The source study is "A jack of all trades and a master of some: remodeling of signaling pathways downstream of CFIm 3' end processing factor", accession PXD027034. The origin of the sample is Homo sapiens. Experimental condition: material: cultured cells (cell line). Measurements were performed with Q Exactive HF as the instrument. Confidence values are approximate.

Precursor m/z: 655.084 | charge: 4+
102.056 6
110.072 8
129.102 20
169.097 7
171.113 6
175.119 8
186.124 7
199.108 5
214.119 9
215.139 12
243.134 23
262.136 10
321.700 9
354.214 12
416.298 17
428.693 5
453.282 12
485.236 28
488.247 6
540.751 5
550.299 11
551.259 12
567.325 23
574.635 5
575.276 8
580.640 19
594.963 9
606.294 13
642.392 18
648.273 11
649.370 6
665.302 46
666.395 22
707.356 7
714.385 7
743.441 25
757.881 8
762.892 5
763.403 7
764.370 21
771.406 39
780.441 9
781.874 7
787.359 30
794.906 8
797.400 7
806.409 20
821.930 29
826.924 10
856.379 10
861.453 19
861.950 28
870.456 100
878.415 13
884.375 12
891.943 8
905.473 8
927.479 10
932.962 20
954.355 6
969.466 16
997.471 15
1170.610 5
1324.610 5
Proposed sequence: KGS(ph)VVNVNPTNTRPQSDTPEIRK - 99%
Elemental formula: C106H182N35O40P; Theoretical neutral mass: 2616.3021 Da; Matched intensity: 66%; Bonds covered: 12 of 22; Observed mass: 2616.307 Da; Order not shown by the fragments: K1-G2, S3-V5, T12-R13, P14-D17, P19-E20, I21-K23
Fragment ions: 870.456 y15++, 665.302 b6, 771.406 y13++, 821.930 y14++, 861.950 y15-NH3++, 743.441 y6, 243.134 internal-EI, 567.325 b6-H3PO4, 666.395 b7-H3PO4, 764.370 b7, 129.102 y1-H2O, 861.453 y15-H2O++, 580.640 y15+++, 642.392 y5, 416.298 y3, 878.415 b8, 215.139 internal-EI-CO, 551.259 b5, 453.282 b5-H3PO4, 354.214 b4-H3PO4, 648.273 b6-NH3, 927.479 y16++, 780.441 b8-H3PO4, 321.700 y5++, 214.119 internal-VN, 714.385 y12++, 763.403 y13-NH3++ M+1, 186.124 b2, 169.097 b2-NH3, 171.113 internal-PT-CO, 102.056 Imm-E, 1170.610 y10, 762.892 y13-NH3++, 199.108 internal-PT